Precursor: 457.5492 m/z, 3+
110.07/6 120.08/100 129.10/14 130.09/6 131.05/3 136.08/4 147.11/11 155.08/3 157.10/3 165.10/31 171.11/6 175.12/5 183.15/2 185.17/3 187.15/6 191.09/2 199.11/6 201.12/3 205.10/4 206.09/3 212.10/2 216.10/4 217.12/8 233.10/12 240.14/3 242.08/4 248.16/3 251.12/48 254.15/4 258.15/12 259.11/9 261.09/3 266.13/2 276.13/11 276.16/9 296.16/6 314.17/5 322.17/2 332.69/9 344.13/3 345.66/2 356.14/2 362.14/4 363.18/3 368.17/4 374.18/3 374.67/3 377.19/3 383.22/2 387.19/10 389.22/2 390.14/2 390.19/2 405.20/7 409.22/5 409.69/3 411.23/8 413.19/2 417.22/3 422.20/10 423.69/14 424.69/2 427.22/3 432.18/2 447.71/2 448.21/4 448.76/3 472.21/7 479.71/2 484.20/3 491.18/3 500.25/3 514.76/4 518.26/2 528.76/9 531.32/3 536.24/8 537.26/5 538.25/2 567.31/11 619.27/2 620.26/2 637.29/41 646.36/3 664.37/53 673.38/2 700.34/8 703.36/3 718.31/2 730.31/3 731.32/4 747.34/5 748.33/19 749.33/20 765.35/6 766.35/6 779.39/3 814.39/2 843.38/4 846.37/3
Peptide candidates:
- TPTLDPDTM[+15.9949]HAR | 0.85
Modified residues: oxidation on M9; Molecular formula: C56H91N17O21S; Monoisotopic mass: 1369.6296 Da; Precursor mass error: -2.8 ppm; Intensity explained: 8%; Cleavages seen: 6 of 11; Measured neutral mass: 1369.626 Da
Ions assigned: imm H = 110.07, a2 = 171.11, y1 = 175.12, b2 = 199.11, y3 = 383.22, y7-64^2 = 390.19, y7-18^2 = 413.19, y7^2 = 422.20, y8-64^2 = 447.71, y8^2 = 479.71, y9^2 = 536.24, y7-64 = 779.39, y7 = 843.38
Probably mixed in: FQTMEEK/2 at m/z 456.71, with y1 = 147.11, b2 = 276.13, y2 = 276.16, b3 = 377.19, y3 = 405.20, y5 = 637.29, y6 = 765.35

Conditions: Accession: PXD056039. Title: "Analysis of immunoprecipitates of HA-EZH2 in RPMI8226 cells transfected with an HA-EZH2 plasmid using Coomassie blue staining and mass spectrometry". Organism: Homo sapiens. Conditions of this sample: strain: RPMI8226; material: myeloma cell line immunoprecipitate; genotype: transfected with HA-EZH2 plasmid; treatment: anti-HA immunoprecipitation (bait HA-EZH2); extract: anti-HA immunoprecipitate, SDS-PAGE gel band, trypsin digest. Protein digestion was performed with trypsin. Setup: LTQ Orbitrap, HCD.